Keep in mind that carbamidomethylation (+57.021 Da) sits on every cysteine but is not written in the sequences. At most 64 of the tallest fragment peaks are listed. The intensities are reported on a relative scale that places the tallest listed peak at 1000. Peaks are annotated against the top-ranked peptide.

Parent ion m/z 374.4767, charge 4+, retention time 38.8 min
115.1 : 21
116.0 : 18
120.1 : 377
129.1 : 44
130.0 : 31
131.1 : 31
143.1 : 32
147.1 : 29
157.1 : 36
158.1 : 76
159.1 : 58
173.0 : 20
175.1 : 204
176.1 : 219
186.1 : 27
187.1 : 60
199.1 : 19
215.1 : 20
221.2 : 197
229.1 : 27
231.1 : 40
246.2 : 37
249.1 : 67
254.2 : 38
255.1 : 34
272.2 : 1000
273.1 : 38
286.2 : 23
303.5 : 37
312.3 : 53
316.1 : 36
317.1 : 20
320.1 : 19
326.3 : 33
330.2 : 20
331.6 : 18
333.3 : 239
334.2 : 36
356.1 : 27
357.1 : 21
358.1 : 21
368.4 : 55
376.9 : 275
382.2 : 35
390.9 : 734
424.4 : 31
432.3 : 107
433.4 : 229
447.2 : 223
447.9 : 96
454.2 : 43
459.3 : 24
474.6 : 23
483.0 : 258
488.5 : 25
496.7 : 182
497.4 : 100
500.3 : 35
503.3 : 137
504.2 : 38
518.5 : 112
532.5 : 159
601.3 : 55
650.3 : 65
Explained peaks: {"175.1": "y1", "246.2": "y2", "333.3": "y3", "432.3": "y4", "503.3": "y5", "221.2": "b4²⁺", "390.9": "b7²⁺", "496.7": "b9²⁺", "532.5": "b10²⁺", "129.1": "a1", "447.2": "y13³⁺ or b8²⁺", "504.2": "y5 M+1"}
Best match: RAGRPIEIVAVSAR
Reliability: firm
PTMs: none | Monoisotopic mass: 1493.8790 Da | Error: -0.9 ppm | Share of listed intensity explained: 36% | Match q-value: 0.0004 | Observed mass: 1493.878 Da | Stretches of unproven order: R1-R4, P5-E7, I8-V9

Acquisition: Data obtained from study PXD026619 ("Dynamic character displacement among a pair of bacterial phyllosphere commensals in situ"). Species listed for the study: Rhizobium sp. Leaf68 and Sphingomonas sp. Leaf257. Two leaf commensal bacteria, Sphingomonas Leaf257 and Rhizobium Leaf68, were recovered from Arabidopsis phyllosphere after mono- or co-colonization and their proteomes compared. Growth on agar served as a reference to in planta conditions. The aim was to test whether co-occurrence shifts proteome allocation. The protease here was trypsin. Instrument used: Orbitrap Fusion. Fragmentation used: HCD. Fragment tolerance: 0.5 m/z.